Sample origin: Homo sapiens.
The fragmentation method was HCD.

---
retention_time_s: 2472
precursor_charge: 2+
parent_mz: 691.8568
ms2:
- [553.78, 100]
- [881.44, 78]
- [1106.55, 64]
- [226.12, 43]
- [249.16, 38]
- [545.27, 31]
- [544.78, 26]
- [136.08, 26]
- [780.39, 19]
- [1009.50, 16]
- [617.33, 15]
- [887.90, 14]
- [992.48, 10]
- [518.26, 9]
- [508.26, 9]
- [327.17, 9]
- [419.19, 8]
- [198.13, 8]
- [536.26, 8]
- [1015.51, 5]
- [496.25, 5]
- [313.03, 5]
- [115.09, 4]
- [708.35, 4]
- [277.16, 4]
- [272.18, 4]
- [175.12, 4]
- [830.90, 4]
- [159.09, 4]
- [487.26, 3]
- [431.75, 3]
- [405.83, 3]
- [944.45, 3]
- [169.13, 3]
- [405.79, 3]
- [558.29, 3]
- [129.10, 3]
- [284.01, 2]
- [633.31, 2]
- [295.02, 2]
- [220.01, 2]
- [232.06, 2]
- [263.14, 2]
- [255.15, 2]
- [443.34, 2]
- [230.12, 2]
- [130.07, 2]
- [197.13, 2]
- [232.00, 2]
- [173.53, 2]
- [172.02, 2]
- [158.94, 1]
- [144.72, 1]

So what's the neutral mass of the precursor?
Neutral mass = 2 × (m/z − 1.00728) = 1381.699 Da.

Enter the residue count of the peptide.
Residue count: 11.

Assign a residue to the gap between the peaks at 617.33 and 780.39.
The interval measures 163.06 and matches tyrosine (Y), residue mass 163.06.

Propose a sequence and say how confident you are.
  YLPQTYVVRED | 99%

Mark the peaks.
y3: 419.19
y4: 518.26
y5: 617.33
y6: 780.39
y7: 881.44
y8: 1009.50
y9: 1106.55
y9++: 553.78
b2: 277.16
y8-NH3: 992.48
y8-H2O++: 496.25
y9-H2O++: 544.78
y9-NH3++: 545.27
a2: 249.16
internal-PQ-CO: 198.13
internal-PQ: 226.12
internal-QT: 230.12
internal-PQT: 327.17
imm Y: 136.08

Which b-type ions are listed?
b2.